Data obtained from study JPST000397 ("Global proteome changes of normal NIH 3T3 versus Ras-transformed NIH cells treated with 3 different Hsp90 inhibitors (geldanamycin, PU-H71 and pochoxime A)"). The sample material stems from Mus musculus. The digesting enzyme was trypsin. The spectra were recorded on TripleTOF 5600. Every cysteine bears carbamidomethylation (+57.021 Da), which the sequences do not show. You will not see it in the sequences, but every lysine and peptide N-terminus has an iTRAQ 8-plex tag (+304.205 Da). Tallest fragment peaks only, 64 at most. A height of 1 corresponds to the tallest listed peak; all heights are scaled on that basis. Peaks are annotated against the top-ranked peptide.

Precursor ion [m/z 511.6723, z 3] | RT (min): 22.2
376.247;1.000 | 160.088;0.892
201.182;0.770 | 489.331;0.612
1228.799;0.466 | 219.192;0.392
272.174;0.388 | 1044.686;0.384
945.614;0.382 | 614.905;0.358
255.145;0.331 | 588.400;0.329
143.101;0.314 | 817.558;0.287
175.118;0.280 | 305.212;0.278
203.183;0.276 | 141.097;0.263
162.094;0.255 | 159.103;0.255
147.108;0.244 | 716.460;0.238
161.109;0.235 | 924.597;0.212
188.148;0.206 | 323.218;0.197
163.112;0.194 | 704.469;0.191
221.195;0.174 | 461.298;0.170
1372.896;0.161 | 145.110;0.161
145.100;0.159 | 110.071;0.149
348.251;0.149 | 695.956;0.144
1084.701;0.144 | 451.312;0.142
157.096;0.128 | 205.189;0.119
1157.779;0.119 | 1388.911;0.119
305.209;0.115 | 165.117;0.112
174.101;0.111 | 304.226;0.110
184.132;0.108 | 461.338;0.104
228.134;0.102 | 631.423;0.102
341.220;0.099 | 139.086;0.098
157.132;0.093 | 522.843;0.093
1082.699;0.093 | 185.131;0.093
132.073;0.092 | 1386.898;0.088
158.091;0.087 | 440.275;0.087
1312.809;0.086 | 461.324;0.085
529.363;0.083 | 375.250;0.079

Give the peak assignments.
158.09  y1-NH3
175.12  y1
255.15  y2-NH3
272.17  y2
305.21  tag ion
341.22  IVQ internal
348.25  a1
376.25  b1
461.34  a2
489.33  b2
522.84  y6²⁺
588.40  b3
631.42  b6²⁺
704.47  y3
716.46  b4
817.56  y4
945.61  y5
1044.69  y6
1157.78  y7

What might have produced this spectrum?
AIVQLKPR
Estimated confidence: 0.99
Next best: n/a

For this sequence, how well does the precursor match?
Calculation gives m/z 511.6747, hence an error of -4.7 ppm.